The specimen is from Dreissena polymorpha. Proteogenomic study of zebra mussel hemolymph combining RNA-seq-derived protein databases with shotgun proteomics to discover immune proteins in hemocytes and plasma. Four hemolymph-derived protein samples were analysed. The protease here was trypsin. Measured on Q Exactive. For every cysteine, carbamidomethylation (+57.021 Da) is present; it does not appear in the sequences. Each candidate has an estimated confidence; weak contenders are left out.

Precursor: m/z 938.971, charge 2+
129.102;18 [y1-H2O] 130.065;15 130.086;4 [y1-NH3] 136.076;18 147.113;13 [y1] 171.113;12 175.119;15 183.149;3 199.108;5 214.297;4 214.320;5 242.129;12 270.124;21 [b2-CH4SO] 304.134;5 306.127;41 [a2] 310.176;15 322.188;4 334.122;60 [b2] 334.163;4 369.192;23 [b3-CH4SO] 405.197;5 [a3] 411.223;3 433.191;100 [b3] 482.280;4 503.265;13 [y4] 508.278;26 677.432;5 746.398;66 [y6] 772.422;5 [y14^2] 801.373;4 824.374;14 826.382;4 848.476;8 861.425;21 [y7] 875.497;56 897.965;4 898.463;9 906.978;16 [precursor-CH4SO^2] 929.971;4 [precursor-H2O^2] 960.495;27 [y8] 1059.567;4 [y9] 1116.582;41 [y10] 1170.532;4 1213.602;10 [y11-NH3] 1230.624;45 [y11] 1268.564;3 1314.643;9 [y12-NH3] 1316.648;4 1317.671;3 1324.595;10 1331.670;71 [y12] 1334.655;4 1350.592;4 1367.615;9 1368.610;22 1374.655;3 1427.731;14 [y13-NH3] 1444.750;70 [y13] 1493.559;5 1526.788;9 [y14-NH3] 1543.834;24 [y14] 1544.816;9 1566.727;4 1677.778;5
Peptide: M(+15.99)WVLTNGVVDSRPCVK - 99%
Elemental formula: C81H133N23O24S2
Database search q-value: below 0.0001
Measured neutral mass: 1875.927 Da